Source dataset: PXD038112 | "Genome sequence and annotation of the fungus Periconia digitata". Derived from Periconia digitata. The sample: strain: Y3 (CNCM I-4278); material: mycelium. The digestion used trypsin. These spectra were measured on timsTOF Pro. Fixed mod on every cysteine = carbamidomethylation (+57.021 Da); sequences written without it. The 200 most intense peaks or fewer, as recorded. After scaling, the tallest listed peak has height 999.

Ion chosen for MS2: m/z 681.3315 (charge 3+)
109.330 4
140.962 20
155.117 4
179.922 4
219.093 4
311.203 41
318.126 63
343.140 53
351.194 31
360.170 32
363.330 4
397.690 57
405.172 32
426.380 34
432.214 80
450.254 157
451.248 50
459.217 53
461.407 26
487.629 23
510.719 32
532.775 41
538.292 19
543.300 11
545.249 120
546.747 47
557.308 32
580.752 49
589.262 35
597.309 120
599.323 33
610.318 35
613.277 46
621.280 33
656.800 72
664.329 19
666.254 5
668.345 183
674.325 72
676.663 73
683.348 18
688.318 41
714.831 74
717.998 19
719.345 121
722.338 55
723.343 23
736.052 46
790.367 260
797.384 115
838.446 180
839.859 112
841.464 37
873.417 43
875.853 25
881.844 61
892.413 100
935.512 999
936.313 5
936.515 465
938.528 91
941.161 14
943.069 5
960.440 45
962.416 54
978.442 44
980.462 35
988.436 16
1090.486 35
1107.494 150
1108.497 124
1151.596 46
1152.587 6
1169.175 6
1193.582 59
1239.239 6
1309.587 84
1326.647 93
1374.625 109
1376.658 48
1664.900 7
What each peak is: 450.254 y4, 597.309 y5 +F, 668.345 y6 +A, 838.446 y8 +GL, 935.512 y9 +P, 532.775 y10 2+ +E, 1151.596 y11 +S, 719.345 b6, 360.170 b6 2+, 790.367 b7 +A, 978.442 b9 +TS, 1107.494 b10 +E, 1374.625 b13 +PGL, 873.417 b8-H2O, 960.440 b9-H2O, 1090.486 b10-NH3, 545.249 b10-H2O 2+, 714.831 b14-NH3 2+, 318.126 int. TSE, 557.308 int. PGLAFA, 936.515 y9 13C, 1108.497 b10 13C
Sequences that fit:
- KQDFAEATSEPGLAFAFGR	0.99
Formula: C92H136N24O29
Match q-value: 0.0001
Protein match: Peptidase A1 domain-containing protein (PDIGIT_LOCUS8039, A0A9W4UGL7)
Protein positions: 119-137
Species: Periconia digitata